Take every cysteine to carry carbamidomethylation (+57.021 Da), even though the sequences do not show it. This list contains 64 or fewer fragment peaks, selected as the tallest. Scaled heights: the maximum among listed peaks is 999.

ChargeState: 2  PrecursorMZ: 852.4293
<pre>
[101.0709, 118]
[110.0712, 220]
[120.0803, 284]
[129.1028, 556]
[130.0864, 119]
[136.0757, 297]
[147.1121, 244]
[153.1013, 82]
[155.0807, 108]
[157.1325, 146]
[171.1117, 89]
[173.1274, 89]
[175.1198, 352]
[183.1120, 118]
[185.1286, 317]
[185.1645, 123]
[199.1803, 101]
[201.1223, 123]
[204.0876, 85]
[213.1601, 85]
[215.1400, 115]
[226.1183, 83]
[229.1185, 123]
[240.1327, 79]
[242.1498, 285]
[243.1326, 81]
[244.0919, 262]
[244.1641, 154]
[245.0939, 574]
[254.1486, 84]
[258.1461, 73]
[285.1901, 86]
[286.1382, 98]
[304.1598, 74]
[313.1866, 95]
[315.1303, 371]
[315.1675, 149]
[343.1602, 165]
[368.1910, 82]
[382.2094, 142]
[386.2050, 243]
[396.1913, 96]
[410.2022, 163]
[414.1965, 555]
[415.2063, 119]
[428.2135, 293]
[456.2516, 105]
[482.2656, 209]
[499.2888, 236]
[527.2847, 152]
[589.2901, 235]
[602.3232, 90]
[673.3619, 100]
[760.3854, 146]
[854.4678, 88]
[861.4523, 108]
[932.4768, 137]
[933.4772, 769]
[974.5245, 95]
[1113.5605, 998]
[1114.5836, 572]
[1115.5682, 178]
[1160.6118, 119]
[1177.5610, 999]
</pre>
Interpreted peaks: 175.12 y1 | 304.16 y2 | 602.32 y5 | 673.36 y6 | 933.48 y8 | 1177.56 y10 | 589.29 y10(2+) | 185.13 b2 | 242.15 b3 | 313.19 b4 | 428.21 b5 | 527.28 b6 | 1113.56 y10-CH4SO | 410.20 b5-H2O | 157.13 a2 | 285.19 a4 | 499.29 a6 | 244.09 int GAD | 286.14 int ADV | 315.13 int AGAD | 343.16 int GADV | 136.08 imm(Y)
Sequences that fit:
1. IAGADVPM(ox)PYAANLER [near certain]
Error: +5.4 ppm | Share of listed intensity explained: 48% | Residues the ladder does not order: I1-A2, P7-M8, P9-Y10, A12-L14

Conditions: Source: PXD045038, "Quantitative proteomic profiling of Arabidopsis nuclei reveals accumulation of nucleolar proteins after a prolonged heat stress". The sample was sourced from Arabidopsis thaliana. Sample conditions: strain: Col-0; material: seedling nuclei; time: 15-day-old seedlings; medium: MS medium with 1% sucrose; extract: nuclear protein extract. Digested with trypsin. The measurements were made on Q Exactive Plus.